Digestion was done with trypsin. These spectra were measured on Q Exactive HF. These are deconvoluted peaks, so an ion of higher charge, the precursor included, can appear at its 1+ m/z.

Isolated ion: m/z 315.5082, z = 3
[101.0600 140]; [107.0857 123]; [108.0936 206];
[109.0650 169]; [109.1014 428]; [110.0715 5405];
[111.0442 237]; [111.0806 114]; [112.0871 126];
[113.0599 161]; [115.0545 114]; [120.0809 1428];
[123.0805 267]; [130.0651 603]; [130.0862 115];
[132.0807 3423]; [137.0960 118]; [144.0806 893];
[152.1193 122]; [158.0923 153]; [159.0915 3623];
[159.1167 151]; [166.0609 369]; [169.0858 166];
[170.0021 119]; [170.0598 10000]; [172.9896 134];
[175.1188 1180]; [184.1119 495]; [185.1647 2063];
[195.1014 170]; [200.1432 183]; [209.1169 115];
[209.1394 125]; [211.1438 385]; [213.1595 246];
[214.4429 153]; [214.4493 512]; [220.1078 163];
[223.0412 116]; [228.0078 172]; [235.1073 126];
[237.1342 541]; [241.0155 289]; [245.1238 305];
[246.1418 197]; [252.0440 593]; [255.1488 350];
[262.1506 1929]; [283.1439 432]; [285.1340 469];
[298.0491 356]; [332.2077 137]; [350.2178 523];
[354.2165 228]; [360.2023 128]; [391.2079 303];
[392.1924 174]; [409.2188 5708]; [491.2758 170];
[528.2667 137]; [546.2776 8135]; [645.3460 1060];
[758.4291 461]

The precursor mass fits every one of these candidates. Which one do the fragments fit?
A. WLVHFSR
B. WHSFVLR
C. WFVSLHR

It's A: WLVHFSR. Count of matched b and y ions: 6 for A, 2 for B and 2 for C.

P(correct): 99%
Matched peaks: 110.07 (imm. H), 112.09 (imm. R-NH3), 120.08 (imm. F), 158.09 (y1-NH3+), 159.09 (imm. W), 175.12 (y1+), 185.16 (int(LV-CO)), 209.14 (int(VH-CO)), 213.16 (int(LV)), 235.11 (int(FS)), 237.13 (int(VH)), 245.12 (y2-NH3+), 262.15 (y2+), 285.13 (int(HF)), 350.22 (int(LVH)), 391.21 (y3-H2O+), 392.19 (y3-NH3+), 409.22 (y3+), 528.27 (y4-H2O+), 546.28 (y4+), 645.35 (y5+), 758.43 (y6+)